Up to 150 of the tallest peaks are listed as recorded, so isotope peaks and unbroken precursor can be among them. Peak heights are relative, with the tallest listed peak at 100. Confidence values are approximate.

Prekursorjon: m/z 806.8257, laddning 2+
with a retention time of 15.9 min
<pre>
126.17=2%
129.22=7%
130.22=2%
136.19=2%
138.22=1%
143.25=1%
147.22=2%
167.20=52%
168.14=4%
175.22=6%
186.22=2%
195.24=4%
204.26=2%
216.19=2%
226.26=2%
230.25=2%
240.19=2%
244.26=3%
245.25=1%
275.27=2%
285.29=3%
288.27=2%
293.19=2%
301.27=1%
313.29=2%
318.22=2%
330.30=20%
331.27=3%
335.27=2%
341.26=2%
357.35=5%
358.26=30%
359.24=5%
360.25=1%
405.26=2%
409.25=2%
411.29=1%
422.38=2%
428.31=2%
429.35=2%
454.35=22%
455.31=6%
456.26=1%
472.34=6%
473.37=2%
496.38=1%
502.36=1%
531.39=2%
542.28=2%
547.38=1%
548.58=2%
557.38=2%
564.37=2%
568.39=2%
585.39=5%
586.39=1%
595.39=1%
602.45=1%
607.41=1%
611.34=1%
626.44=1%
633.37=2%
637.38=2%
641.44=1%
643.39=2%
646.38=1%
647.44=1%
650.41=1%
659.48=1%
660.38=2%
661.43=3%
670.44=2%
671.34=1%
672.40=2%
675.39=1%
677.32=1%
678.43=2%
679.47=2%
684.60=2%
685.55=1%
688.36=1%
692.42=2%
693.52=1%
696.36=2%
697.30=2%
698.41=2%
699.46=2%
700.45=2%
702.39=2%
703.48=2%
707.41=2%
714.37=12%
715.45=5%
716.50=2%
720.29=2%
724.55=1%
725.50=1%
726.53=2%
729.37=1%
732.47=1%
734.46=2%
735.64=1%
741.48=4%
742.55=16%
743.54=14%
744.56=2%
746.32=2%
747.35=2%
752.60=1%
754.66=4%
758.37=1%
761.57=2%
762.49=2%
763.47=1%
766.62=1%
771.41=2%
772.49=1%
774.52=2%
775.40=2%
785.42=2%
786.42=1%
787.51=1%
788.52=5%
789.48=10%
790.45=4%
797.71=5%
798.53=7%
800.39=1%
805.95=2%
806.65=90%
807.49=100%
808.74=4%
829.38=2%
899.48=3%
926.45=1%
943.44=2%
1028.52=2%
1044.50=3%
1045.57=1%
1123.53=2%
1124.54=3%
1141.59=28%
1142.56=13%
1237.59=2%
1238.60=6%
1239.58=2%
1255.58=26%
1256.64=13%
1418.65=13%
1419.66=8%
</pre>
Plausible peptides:
  (cam)-HYNPTNDEYSC(cam)R	55%
  H(cam)YNPTNDEYSC(cam)R	35%
From protein: Uncharacterized protein (A0A913XE27)
Protein's organism: Exaiptasia diaphana
Matched peaks (top candidate): 167.20 a1, 358.26 b2, 1141.59 y9, 1255.58 y10, 454.35 b3-H2O, 330.30 a2, 1418.65 y11, 1256.64 y10 13C, 1142.56 y9 13C, 714.37 y5, 1419.66 y11 13C, 1238.60 y10-NH3, 472.34 b3, 175.22 y1, 585.39 y4, 715.45 y5 13C, 797.71 p-H2O²⁺, 359.24 b2 13C, 195.24 b1, 1124.54 y9-NH3, 1044.50 y8, 899.48 b7, 473.37 b3 13C, 1237.59 y10-H2O, 318.22 y2-NH3, 696.36 y5-H2O, 1028.52 b8, 943.44 y7, 1239.58 y10-NH3 13C, 1123.53 y9-H2O, 136.19 imm(Y), 405.26 y3-NH3, 670.44 b5, 335.27 y2, 829.38 y6, 926.45 y7-NH3, 586.39 y4 13C, 1045.57 y8 13C

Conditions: Organism of origin: Exaiptasia diaphana. Conditions of this sample: material: host tissue fraction (symbionts removed). The enzyme used for digestion was trypsin. Recorded with HCD fragmentation (instrument: Orbitrap Fusion Lumos). Fragment m/z values are accurate only to about 0.5.